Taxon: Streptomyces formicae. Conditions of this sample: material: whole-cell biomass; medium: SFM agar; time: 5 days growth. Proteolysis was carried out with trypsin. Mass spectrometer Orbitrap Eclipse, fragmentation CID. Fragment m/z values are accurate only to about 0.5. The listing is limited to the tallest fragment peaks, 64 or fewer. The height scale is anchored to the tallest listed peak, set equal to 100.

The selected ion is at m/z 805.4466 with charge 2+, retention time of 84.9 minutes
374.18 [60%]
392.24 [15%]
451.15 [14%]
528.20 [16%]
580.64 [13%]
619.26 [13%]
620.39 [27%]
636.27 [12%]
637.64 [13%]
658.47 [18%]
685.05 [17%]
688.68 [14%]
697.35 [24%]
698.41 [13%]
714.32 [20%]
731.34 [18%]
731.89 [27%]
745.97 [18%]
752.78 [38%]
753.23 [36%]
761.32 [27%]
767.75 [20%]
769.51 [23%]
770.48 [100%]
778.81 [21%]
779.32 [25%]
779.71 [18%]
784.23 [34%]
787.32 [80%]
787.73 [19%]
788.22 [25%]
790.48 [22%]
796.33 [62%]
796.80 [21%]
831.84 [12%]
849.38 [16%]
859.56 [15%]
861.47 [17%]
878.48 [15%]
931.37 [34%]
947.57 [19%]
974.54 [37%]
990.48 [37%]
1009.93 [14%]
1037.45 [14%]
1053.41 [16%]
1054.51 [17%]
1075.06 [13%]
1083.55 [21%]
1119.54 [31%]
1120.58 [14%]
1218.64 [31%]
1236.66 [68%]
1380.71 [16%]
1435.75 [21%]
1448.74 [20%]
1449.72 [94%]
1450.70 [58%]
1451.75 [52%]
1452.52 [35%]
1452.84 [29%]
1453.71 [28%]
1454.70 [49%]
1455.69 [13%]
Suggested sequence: [+304.2071]-SVEGLALFDAAGR, 0.99
Formula: C65[13C]7H117N17[15N]2O22
Monoisotopic mass: 1608.8796 Da
Mass error: -0.6 ppm
Share of listed intensity explained: 27%
Bonds covered: 8 of 12
Species: Streptomyces formicae
Precursor neutral mass: 1608.879 Da
Peaks accounted for:
b9 1236.66
p-H2O²⁺ 796.33
y4 374.18
y10 990.48
b7 974.54
y11 1119.54
y12 1218.64
b3 620.39
b5 790.48
b12 1435.75
y7-H2O 731.34
b6 861.47
b1 392.24
y11 M+1 1120.58
y6-NH3 619.26
y6 636.27